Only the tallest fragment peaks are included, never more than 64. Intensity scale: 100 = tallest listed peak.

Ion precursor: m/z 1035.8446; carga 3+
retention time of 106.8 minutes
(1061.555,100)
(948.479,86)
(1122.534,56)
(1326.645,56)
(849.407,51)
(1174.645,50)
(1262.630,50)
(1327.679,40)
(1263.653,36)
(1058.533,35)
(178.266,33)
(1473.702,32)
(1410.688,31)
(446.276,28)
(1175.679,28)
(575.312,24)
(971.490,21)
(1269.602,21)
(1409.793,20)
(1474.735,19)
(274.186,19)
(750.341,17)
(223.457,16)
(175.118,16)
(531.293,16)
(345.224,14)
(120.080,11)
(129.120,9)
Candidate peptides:
#1 ASHPELDVVLIQGDSAFGFSAM[+15.9949]EIETAVR (high, 99%)
PTMs: oxidation on M22
Elemental formula: C136H213N35O46S
Theoretical neutral mass: 3104.5125 Da
Error: -0.2 ppm
Explained intensity: 71%
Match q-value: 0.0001
Precursor neutral mass: 3104.512 Da
Annotated peaks:
mz,ion
175.118,y1
274.186,y2
345.224,y3
446.276,y4
575.312,y5
1122.534,y10
1269.602,y11
1326.645,y12
1473.702,y13
750.341,b7
849.407,b8
948.479,b9
1061.555,b10
531.293,b10^2+
1174.645,b11
1474.735,b14
1262.630,y12-CH4SO
120.080,immonium F

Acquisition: Sample details: organism: Saccharomyces cerevisiae. enzyme=trypsin. Fragmentation by HCD.